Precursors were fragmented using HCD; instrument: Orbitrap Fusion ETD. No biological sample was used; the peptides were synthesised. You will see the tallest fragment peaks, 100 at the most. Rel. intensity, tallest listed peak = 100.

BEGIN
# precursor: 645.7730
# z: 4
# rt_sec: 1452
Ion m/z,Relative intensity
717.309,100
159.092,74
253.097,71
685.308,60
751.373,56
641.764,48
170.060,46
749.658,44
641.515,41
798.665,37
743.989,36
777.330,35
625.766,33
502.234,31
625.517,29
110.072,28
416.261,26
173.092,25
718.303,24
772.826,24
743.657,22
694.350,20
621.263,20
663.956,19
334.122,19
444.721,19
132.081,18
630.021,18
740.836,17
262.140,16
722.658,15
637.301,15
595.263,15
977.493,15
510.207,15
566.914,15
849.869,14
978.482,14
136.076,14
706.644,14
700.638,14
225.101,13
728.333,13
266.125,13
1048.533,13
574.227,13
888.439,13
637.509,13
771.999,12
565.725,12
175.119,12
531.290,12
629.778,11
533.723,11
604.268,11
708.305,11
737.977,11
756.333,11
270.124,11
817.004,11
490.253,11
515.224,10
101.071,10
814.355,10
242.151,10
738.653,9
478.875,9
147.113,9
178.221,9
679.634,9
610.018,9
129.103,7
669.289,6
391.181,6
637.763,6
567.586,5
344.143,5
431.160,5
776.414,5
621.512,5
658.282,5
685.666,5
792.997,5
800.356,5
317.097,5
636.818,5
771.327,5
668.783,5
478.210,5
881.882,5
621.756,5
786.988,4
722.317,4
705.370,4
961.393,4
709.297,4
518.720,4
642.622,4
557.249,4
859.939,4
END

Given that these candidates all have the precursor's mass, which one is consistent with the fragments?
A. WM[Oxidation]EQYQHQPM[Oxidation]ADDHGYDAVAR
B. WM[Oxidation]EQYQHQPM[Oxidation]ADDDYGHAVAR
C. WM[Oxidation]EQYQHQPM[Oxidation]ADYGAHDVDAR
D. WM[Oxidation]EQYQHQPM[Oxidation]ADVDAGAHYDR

A, namely WM[Oxidation]EQYQHQPM[Oxidation]ADDHGYDAVAR. Matching the b and y ions to the spectrum gives 19 for A, 17 for B, 15 for C and 15 for D.

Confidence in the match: confident
Fragment matches:
175.119 → y1
416.261 → y4
531.290 → y5
694.350 → y6
751.373 → y7
888.439 → y8
444.721 → y8 2+
502.234 → y9 2+
595.263 → y11 2+
668.783 → y12 2+
717.309 → y13 2+
849.869 → y15 2+
566.914 → y15 3+
663.956 → y17 3+
706.644 → y18 3+
749.658 → y19 3+
798.665 → y20 3+
334.122 → b2
510.207 → b7 2+
685.308 → y13-CH4SO 2+
708.305 → y13-H2O 2+
772.826 → y14-NH3 2+
270.124 → b2-CH4SO
565.725 → b8-NH3 2+
629.778 → precursor-CH4SO 4+
641.515 → precursor-NH3 4+
225.101 → int. DH-CO
242.151 → int. AVA
253.097 → int. DH
266.125 → int. QH
431.160 → int. PM[Oxidation]AD
557.249 → int. QYQH
101.071 → imm Q
110.072 → imm H
136.076 → imm Y
159.092 → imm W
630.021 → precursor-CH4SO 4+ 13C
641.764 → precursor-NH3 4+ 13C
669.289 → y12 2+ 13C